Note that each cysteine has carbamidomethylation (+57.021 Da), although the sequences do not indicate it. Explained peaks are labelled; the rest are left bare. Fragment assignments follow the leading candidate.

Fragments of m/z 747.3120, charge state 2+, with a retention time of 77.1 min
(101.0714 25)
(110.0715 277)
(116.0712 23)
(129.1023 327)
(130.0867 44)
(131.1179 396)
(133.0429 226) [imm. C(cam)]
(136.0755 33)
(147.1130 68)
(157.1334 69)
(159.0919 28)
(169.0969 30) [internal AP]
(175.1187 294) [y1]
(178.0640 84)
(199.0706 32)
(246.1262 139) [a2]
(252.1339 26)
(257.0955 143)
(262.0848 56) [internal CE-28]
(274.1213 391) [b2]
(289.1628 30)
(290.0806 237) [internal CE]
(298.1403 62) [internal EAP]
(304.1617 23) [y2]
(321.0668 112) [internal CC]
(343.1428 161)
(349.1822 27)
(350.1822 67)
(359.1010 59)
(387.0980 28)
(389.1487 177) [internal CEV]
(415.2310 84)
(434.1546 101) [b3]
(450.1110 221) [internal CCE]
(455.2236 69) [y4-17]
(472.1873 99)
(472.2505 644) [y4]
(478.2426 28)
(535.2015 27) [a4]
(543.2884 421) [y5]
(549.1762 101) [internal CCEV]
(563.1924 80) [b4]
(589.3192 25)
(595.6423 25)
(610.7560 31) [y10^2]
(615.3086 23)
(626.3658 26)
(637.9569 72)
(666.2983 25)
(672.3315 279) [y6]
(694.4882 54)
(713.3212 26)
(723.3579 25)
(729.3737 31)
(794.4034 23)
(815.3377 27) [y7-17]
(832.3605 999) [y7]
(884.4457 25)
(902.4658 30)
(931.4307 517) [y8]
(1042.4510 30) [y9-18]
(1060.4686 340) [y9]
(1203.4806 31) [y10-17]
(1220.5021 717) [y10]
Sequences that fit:
* LCCEVCEAPAER (prob. 99%)
PTMs: only the fixed ones
Monoisotopic mass: 1492.6109 Da
Error: -1.0 ppm
Bond coverage: 9 of 11
Species: Homo sapiens

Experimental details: Taxonomy: Homo sapiens. Conditions of this sample: material: ejaculated spermatozoa. Proteins were proteolysed with trypsin. Ion dissociation was performed by HCD.